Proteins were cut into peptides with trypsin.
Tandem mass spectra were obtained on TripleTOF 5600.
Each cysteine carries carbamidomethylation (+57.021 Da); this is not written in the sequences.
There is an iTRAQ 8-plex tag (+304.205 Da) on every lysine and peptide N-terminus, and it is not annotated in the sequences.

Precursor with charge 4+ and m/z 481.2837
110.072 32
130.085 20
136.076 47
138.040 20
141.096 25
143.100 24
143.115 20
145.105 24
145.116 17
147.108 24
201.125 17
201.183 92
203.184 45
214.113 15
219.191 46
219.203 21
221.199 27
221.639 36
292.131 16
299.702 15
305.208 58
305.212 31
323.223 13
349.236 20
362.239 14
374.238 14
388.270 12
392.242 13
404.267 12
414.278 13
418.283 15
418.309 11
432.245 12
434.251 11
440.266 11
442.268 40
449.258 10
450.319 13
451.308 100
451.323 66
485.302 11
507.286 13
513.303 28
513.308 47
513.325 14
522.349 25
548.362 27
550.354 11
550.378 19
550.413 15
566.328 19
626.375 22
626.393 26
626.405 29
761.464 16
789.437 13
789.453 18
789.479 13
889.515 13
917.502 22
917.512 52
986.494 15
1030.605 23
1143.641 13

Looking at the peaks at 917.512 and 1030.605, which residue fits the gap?
The residue matching the gap of 113.093 is leucine or isoleucine (L/I), residue mass 113.084.

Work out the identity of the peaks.
- y(1), 451.323
- y(2), 550.378
- b(1), 442.268
- b(1)^2, 221.639
- b(2), 513.308
- b(3), 626.393
- b(4), 789.453
- b(5), 917.512
- b(6), 1030.605
- b(6)-17^2, 507.286
- a(1), 414.278
- a(4), 761.464
- a(5), 889.515
- Imm-H, 110.072
- Imm-Y, 136.076
- whole tag, 305.212

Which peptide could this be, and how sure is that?
  HALYQLENVVK (confidence 0.99)

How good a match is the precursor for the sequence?
Error in ppm: -9.8 (calculated m/z 481.2884).

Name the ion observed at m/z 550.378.
Assignment for m/z 550.378: y(2), i.e. the last 2 residues (VK), charge 1+.

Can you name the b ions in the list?
b1, b2, b3, b4, b5 and b6.